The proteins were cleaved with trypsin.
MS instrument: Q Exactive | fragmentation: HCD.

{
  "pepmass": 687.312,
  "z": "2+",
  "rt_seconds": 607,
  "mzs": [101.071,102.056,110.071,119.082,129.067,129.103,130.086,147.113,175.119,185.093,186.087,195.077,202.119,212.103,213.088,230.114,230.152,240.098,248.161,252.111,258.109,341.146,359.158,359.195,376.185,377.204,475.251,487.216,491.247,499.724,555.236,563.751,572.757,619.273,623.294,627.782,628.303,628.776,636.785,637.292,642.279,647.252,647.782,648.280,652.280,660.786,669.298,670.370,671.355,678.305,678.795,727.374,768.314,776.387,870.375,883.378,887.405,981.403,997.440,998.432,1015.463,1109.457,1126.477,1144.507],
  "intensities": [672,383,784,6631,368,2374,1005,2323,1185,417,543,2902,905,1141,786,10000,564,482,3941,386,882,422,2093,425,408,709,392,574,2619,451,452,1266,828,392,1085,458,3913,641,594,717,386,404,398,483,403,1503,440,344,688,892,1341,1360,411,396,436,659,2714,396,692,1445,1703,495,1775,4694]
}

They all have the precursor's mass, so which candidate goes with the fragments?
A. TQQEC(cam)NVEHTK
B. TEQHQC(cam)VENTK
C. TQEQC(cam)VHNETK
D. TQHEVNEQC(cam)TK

Answer: C
Matched b and y ions: 11 for A, 8 for B, 16 for C and 7 for D.

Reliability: 0.99
Peak labels: 101.071 [immonium Q], 102.056 [immonium E], 110.071 [immonium H], 129.103 [y_1-H2O], 130.086 [y_1-NH3], 147.113 [y_1], 202.119 [a_2], 212.103 [b_2-H2O], 213.088 [b_2-NH3], 230.114 [b_2], 230.152 [y_2-H2O], 240.098 [internal QE-H2O], 248.161 [y_2], 252.111 [internal HN], 258.109 [internal QE], 341.146 [b_3-H2O], 359.158 [b_3], 359.195 [y_3-H2O], 377.204 [y_3], 487.216 [b_4], 491.247 [y_4], 499.724 [y_8-NH3++], 563.751 [y_9-H2O++], 572.757 [y_9++], 627.782 [y_10-H2O++], 628.303 [y_5], 636.785 [y_10++], 637.292 [y_10++ isotope], 647.252 [b_5], 678.305 [parent-H2O++], 678.795 [parent-NH3++], 727.374 [y_6], 870.375 [y_7-NH3], 883.378 [b_7], 887.405 [y_7], 998.432 [y_8-NH3], 1015.463 [y_8], 1144.507 [y_9]